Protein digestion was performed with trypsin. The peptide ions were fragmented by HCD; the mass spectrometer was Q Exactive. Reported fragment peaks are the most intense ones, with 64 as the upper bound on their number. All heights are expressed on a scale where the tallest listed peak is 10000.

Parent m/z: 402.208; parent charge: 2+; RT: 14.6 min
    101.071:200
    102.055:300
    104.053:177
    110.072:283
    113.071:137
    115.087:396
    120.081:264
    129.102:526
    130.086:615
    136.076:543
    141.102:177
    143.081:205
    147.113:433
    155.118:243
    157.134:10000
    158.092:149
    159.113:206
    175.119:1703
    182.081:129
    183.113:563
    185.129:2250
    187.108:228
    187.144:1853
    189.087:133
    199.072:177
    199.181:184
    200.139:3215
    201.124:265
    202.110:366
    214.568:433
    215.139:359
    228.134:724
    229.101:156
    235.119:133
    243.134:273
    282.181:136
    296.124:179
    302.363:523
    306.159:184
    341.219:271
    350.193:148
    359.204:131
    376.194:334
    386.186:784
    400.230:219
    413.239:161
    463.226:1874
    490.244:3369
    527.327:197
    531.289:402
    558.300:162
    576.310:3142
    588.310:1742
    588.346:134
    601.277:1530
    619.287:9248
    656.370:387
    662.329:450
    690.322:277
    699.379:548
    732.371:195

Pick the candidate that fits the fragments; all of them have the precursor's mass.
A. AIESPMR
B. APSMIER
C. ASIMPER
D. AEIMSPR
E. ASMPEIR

The answer is A, AIESPMR. Count of matched b and y ions: 6 for A, 2 for B, 2 for C, 4 for D and 2 for E.

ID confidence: 95%
Explained peaks: 102.055: E immonium; 104.053: M immonium; 157.134: a(2); 158.092: y(1)-17; 175.119: y(1); 185.129: b(2); 215.139: internal IE-28; 229.101: internal PM; 243.134: internal IE; 306.159: y(2); 386.186: y(3)-17; 490.244: y(4); 601.277: y(5)-18; 619.287: y(5); 732.371: y(6)